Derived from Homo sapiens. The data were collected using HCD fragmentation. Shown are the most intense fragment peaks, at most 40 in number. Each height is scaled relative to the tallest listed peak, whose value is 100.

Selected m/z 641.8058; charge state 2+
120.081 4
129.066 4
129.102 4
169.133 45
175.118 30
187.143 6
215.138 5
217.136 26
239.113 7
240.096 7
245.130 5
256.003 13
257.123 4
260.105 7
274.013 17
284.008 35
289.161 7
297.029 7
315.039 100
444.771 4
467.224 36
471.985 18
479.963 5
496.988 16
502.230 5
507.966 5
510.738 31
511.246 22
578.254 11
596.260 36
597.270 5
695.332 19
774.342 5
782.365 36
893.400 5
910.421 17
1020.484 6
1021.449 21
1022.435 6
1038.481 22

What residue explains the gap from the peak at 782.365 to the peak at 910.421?
The gap equals 128.056 and corresponds to glutamine (Q), which has a residue mass of 128.059.

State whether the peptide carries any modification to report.
None.

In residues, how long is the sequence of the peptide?
A total of 10 residues.

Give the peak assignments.
| m/z | ion |
|---|---|
| 782.365 | y6 |
| 596.260 | y4 |
| 467.224 | y3 |
| 510.738 | y8-H2O++ |
| 175.118 | y1 |
| 217.136 | a2 |
| 1038.481 | y8 |
| 1021.449 | y8-NH3 |
| 695.332 | y5 |
| 910.421 | y7 |
| 578.254 | y4-H2O |
| 260.105 | int MQ |
| 245.130 | b2 |
| 893.400 | y7-NH3 |
| 257.123 | int QQ |

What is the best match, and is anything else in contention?
LMQQSVEYER
Estimated confidence: confident, 99%